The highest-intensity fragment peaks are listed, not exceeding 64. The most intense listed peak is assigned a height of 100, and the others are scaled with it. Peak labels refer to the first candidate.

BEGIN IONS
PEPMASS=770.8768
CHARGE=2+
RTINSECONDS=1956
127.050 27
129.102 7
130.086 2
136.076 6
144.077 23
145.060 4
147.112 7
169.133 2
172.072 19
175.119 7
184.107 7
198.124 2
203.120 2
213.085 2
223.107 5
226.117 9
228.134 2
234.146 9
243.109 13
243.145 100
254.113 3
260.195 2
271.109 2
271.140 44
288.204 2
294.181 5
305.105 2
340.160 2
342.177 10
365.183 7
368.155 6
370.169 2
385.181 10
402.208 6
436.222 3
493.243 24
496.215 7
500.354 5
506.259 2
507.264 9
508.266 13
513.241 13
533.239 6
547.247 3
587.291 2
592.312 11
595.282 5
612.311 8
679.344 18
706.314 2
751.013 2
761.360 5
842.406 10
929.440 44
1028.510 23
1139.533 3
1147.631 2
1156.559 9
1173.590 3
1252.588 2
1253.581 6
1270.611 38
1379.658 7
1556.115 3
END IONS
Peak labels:
- 243.145: a2
- 271.140: b2
- 929.440: y9
- 1270.611: y12
- 493.243: y5
- 144.077: a1
- 1028.510: y10
- 172.072: b1
- 679.344: y7
- 243.109: int NQ
- 513.241: b4
- 592.312: y6
- 385.181: b3
- 842.406: y8
- 342.177: int VNQ
- 234.146: y2
- 1156.559: y11
- 612.311: b5
- 129.102: y1-H2O
- 365.183: y3
- 147.112: y1
- 496.215: b4-NH3
- 368.155: b3-NH3
- 136.076: Y immonium
- 1253.581: y12-NH3
- 595.282: b5-NH3
- 254.113: b2-NH3
- 1139.533: y11-NH3
- 436.222: y4
- 228.134: int QV
- 1252.588: y12-H2O
- 130.086: y1-NH3
Best candidate: [+57.0215]-NVNQVSYSVGAMSK
Chance of being right: 0.50
Close rivals: another sequence or form (confidence 0.50)
Precursor neutral mass: 1539.739 Da

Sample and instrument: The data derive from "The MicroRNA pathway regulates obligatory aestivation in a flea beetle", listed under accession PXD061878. The material is from Psylliodes chrysocephalus. Conditions of this sample: material: whole body, adult females (pool of 4). Peptides were generated by digestion with trypsin. Spectra were acquired by HCD fragmentation; the instrument was Q Exactive.